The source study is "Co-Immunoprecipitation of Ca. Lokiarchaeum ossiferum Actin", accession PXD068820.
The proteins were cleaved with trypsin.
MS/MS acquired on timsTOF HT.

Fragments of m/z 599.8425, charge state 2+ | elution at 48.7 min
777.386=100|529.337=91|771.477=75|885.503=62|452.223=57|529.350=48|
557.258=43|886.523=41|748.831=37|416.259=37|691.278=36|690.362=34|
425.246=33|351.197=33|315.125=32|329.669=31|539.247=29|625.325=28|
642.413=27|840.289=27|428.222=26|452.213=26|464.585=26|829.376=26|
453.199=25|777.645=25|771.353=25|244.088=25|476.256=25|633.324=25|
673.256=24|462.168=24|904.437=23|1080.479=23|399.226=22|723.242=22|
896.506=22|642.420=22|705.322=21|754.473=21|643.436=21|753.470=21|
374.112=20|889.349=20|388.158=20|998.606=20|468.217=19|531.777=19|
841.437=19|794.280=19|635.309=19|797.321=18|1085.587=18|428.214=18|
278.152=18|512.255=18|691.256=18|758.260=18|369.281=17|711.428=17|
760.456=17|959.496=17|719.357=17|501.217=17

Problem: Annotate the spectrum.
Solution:
| m/z | ion |
|---|---|
| 416.259 | y4+ |
| 428.214 | b4+ |
| 529.350 | y5+ |
| 539.247 | b5-H2O+ |
| 557.258 | b5+ |
| 642.420 | y6+ |
| 753.470 | y7-H2O+ |
| 771.477 | y7+ |
| 885.503 | y8+ |
| 998.606 | y9+ |

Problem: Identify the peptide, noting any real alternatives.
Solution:
* EALNEIIGIAR (firm, 99%)